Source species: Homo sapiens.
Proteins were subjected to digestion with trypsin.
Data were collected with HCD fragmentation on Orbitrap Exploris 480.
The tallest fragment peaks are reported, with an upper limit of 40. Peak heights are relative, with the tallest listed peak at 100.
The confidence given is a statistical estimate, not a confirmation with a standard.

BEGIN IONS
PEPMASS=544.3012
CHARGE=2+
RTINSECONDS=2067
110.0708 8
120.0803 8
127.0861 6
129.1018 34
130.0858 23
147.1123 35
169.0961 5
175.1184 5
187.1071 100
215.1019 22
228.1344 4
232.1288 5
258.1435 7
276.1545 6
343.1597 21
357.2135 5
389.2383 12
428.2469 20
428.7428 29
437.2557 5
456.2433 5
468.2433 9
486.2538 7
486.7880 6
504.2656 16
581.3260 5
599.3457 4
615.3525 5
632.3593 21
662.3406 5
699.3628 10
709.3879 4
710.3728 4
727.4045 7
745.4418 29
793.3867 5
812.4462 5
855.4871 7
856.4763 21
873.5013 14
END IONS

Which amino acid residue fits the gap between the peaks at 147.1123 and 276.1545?
The spacing comes out at 129.0422. That corresponds to glutamate (E), residue mass 129.0426.

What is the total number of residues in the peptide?
Length: 9 residues.

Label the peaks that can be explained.
147.1123 (y1 +K) | 276.1545 (y2 +E) | 504.2656 (y4 +EV) | 258.1435 (b2 +KE) | 357.2135 (b3 +V) | 812.4462 (b7) | 129.1018 (y1-H2O) | 130.0858 (y1-NH3) | 486.2538 (y4-H2O)

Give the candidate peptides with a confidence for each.
KEVINEVEK (good, 90%)